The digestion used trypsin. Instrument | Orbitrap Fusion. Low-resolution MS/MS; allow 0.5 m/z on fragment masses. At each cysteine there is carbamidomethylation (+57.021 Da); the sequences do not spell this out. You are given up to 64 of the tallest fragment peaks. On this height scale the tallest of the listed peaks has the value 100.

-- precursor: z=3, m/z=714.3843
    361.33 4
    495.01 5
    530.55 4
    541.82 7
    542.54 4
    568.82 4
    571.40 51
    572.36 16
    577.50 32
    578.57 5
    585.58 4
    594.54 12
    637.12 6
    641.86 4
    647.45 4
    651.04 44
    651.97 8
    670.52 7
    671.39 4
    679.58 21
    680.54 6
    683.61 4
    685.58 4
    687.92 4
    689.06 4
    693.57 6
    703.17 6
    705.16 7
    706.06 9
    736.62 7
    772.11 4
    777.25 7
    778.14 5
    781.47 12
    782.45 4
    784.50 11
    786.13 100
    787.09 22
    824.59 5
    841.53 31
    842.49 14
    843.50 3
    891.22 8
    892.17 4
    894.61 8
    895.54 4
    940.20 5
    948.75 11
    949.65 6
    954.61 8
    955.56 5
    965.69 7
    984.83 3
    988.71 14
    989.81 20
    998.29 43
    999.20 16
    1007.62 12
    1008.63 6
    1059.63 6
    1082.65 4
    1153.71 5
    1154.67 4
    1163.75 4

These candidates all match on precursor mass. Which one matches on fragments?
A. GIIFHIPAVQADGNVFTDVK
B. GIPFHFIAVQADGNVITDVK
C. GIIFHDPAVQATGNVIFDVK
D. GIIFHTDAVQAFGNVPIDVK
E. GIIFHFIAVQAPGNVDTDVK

D, i.e. GIIFHTDAVQAFGNVPIDVK. Matching b and y ions: 7 for A, 4 for B, 7 for C, 24 for D and 10 for E.

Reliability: confident
Assignments: 361.33 y3, 571.40 y5, 841.53 y8, 988.71 y9, 1059.63 y10, 530.55 y10++, 594.54 y11++, 954.61 b9, 1082.65 b10, 1153.71 b11, 577.50 b11++, 651.04 b12++, 736.62 b14++, 786.13 b15++, 891.22 b17++, 948.75 b18++, 998.29 b19++, 679.58 y13++ or b13++, 784.50 y7 or b7, 572.36 y5 isotope, 842.49 y8 isotope, 955.56 b9 isotope, 1154.67 b11 isotope